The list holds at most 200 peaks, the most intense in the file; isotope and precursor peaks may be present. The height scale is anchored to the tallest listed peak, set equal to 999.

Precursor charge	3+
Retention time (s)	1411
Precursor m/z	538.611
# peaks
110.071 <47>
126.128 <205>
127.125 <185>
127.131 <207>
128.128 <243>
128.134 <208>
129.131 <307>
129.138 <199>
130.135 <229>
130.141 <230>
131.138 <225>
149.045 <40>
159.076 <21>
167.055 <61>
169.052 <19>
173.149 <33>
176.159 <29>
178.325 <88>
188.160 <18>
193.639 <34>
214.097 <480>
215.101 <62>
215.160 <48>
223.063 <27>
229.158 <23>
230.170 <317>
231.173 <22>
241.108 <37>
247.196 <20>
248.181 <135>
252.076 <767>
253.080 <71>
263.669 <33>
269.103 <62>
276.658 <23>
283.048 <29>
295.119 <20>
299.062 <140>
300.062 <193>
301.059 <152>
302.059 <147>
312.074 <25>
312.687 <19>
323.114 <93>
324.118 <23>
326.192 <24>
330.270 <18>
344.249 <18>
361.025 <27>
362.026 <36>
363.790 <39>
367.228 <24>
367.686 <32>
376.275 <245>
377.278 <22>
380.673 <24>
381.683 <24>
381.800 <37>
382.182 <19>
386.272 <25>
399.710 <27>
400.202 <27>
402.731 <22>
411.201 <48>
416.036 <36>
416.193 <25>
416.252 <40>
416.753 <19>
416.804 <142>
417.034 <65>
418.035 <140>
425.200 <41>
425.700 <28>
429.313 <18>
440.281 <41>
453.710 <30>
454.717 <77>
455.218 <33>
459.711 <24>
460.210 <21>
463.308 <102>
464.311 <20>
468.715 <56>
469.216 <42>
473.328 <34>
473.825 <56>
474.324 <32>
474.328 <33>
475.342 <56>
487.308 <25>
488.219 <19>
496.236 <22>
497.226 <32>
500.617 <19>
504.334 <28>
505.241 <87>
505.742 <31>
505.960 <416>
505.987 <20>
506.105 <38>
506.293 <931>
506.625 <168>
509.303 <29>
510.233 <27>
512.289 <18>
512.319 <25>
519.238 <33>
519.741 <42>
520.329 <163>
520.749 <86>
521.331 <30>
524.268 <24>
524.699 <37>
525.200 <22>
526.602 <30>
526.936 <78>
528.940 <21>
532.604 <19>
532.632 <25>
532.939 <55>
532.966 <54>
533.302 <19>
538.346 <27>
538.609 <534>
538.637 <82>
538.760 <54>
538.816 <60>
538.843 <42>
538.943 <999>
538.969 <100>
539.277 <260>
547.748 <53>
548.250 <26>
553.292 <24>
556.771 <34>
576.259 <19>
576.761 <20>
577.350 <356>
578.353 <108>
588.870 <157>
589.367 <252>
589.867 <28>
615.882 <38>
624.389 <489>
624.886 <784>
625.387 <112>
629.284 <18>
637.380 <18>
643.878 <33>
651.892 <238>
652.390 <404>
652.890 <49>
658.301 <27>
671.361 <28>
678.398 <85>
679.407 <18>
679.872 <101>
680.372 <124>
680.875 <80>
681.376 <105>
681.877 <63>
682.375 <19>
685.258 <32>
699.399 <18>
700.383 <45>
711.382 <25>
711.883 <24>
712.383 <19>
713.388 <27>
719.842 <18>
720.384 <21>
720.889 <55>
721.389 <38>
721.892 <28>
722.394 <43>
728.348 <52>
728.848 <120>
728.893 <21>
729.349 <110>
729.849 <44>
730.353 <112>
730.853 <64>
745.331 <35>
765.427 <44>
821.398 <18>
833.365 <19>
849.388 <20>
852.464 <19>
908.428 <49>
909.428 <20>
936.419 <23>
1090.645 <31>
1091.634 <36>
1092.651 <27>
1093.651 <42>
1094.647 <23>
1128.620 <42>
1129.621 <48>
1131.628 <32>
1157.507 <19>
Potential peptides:
1. (tmt)-RAS(-h2o)C(mmts)SSSTGGSK(tmt) [possible, 40%]
2. something unlisted [possible, 60%]
Observed mass: 1612.811 Da
Marked peaks: 126.13 = tag reporter; 127.13 = tag reporter; 127.13 = tag reporter; 128.13 = tag reporter; 128.13 = tag reporter; 129.13 = tag reporter; 129.14 = tag reporter; 130.14 = tag reporter; 130.14 = tag reporter; 131.14 = tag reporter; 193.64 = b1^2; 229.16 = b2^2; 230.17 = intact tag; 231.17 = intact tag isotope; 263.67 = b3^2; 376.28 = y1; 377.28 = y1 isotope; 381.68 = b5^2; 382.18 = b5^2 isotope; 386.27 = b1; 416.19 = b6-H2O^2; 425.20 = b6^2; 425.70 = b6^2 isotope; 429.31 = a2; 440.28 = b2-NH3; 459.71 = b7-H2O^2; 460.21 = b7-H2O^2 isotope; 463.31 = y2; 464.31 = y2 isotope; 468.72 = b7^2; 469.22 = b7^2 isotope; 509.30 = b3-NH3; 510.23 = b8-H2O^2; 519.24 = b8^2; 519.74 = b8^2 isotope; 520.33 = y3; 521.33 = y3 isotope; 532.60 = precursor-H2O^3; 532.94 = precursor-NH3^3; 538.61 = precursor^3; 547.75 = b9^2; 548.25 = b9^2 isotope; 576.26 = b10^2; 576.76 = b10^2 isotope; 577.35 = y4; 578.35 = y4 isotope; 658.30 = b4-NH3; 678.40 = y5; 679.41 = y5 isotope; 745.33 = b5-NH3; 765.43 = y6; 821.40 = a6; 849.39 = b6; 852.46 = y7; 908.43 = a7; 909.43 = a7 isotope; 936.42 = b7; 1157.51 = y10

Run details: The sample was obtained from Mus musculus. Sample details: strain: C57BL/6J; material: quadriceps muscle; extract: TiO2 phosphopeptide enrichment (acetyl-lysine flow-through); sex: female; mixed groups: young, aged, aged + Corylin, pooled reference. Digestion was done with trypsin. Measurements were performed with Orbitrap Fusion Lumos as the instrument.